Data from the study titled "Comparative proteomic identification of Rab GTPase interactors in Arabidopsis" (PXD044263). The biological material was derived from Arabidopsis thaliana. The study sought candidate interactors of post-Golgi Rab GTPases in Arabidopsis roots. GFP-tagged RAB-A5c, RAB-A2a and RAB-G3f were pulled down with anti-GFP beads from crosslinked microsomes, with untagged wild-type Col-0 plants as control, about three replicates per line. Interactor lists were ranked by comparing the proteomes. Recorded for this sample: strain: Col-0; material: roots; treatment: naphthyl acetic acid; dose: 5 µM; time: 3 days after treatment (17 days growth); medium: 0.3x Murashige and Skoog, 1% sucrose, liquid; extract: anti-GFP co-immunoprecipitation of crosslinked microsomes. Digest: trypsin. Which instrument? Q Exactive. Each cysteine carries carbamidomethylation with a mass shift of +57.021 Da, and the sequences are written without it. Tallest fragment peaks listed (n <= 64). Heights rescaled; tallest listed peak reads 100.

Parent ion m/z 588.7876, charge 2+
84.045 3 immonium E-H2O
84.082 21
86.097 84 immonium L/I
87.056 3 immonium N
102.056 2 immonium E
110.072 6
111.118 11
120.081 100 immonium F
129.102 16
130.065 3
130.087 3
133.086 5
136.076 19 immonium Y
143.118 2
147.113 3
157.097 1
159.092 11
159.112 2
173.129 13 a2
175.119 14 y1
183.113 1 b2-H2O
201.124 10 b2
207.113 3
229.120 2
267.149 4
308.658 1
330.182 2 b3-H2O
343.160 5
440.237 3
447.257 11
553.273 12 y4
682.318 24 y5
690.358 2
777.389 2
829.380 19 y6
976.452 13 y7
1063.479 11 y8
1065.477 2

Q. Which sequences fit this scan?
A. LSFFENYTR 0.99